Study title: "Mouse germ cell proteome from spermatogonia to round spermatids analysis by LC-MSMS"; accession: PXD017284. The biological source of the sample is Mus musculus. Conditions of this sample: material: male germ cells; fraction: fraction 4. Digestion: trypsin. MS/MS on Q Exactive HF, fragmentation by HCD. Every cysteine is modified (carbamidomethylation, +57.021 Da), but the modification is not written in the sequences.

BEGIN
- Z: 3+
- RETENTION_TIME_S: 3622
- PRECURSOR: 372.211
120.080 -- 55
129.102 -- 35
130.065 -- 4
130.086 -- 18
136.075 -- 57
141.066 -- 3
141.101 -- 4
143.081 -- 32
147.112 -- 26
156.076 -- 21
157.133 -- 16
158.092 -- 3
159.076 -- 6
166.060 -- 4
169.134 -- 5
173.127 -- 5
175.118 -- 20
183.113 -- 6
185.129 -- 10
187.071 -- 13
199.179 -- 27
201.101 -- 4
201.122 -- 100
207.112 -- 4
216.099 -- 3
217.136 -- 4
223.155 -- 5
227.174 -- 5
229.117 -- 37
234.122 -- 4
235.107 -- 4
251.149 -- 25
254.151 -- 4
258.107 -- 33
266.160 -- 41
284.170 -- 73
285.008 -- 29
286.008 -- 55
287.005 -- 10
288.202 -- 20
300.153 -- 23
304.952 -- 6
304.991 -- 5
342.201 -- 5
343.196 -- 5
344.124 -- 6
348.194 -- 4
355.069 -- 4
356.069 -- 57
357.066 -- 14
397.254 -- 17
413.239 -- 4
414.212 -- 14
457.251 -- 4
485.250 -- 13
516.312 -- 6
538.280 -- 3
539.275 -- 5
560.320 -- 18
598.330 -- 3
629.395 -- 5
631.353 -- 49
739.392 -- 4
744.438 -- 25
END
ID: AADLLAYIHK
P(correct): 99%
Could also be: none in contention
Modified residues: none | Formula: C52H83N13O14 | Theoretical neutral mass: 1113.6182 Da | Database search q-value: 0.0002 | Protein match: Transient receptor potential cation channel subfamily M member 7 (Trpm7, Q923J1) | Measured neutral mass: 1113.611 Da | Residues the ladder does not order: none
Identified fragments: y1 +K at 147.112; y2 +H at 284.170; y3 +I at 397.254; y4 +Y at 560.320; y5 +A at 631.353; y6 +L at 744.438; b2 +AA at 143.081; b3 +D at 258.107; y1-18 at 129.102; y1-17 at 130.086; y2-18 at 266.160; internal ADL at 300.153; internal DLL at 342.201; internal ADLL at 413.239; internal YIH at 414.212; internal AYIH at 485.250; imm Y at 136.075